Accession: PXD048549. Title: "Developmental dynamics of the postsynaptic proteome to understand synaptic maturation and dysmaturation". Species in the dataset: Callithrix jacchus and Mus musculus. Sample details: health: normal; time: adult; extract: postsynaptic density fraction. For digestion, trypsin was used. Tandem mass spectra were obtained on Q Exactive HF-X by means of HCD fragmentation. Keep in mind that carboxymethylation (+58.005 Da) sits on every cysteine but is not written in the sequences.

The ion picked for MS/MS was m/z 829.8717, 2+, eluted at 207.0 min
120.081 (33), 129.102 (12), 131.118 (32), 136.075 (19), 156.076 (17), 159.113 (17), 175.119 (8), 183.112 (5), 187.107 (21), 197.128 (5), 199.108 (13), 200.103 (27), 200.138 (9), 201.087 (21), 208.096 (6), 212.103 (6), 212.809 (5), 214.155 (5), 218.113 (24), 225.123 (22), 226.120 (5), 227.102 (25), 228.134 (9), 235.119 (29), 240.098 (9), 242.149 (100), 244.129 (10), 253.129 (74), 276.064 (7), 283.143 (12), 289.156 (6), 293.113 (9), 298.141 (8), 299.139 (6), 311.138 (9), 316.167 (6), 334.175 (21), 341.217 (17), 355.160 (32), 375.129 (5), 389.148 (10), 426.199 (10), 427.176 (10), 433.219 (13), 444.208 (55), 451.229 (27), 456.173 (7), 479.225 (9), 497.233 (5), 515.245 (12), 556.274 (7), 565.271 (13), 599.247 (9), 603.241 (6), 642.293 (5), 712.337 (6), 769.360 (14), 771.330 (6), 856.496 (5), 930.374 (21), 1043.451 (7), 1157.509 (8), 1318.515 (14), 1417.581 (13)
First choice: LQVCNLCGFNPTPH (0.99)
PTMs: only the fixed ones; Molecular formula: C71H107N19O23S2; Share of listed intensity explained: 50%; Neutral mass: 1657.729 Da; Residues whose order the peaks leave open: L1-Q2, P11-T12
Ions assigned: imm F 120.081, y1+ 156.076, internal-PT 199.108, internal-QV-CO 200.138, internal-NP 212.103, a2+ 214.155, b2-NH3+ 225.123, internal-QV 228.134, y2-H2O+ 235.119, b2+ 242.149, y2+ 253.129, internal-CN 276.064, b3+ 341.217, internal-QVC 389.148, y4-H2O+ 433.219, y4+ 451.229, y5+ 565.271, b5-NH3+ 599.247, y6+ 712.337, y7+ 769.360, y8+ 930.374, y9+ 1043.451, y10+ 1157.509, y11+ 1318.515, y12+ 1417.581